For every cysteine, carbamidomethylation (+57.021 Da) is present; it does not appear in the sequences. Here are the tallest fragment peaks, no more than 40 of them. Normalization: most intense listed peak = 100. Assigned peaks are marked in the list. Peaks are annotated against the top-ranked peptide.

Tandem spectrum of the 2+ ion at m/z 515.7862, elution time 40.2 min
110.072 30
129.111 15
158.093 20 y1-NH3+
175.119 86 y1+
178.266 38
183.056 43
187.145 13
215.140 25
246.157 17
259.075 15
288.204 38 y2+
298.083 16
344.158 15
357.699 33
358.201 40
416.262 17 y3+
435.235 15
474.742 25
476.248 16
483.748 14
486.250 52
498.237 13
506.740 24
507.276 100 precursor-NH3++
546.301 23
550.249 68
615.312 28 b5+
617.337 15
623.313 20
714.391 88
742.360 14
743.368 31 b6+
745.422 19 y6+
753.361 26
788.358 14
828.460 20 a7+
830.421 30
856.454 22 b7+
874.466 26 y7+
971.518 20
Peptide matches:
* RESLEQLR, 99%
Mods: none; Elemental formula: C42H75N15O15; Explained intensity: 34%; Backbone bonds with an ion: 5 of 7; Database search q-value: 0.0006; Protein: 3-deoxy-manno-octulosonate cytidylyltransferase (kdsB, Q2KDX9); Protein positions: 206-213; Taxon: Rhizobium etli; Residues the ladder does not order: S3-E5

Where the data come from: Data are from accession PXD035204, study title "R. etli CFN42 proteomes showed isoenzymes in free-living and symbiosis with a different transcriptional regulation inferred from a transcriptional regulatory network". The sample is from Rhizobium etli CFN 42. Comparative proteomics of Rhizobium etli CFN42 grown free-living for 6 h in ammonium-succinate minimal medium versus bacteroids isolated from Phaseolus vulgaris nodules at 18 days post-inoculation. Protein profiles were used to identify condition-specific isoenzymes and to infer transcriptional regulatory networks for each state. Sample details: strain: CFN42; material: free-living cells; setting: free-living culture; time: 6 h growth; medium: minimal medium with ammonium chloride and succinate. Enzyme used for proteolysis: trypsin. Mass spectrometer LTQ, fragmentation HCD.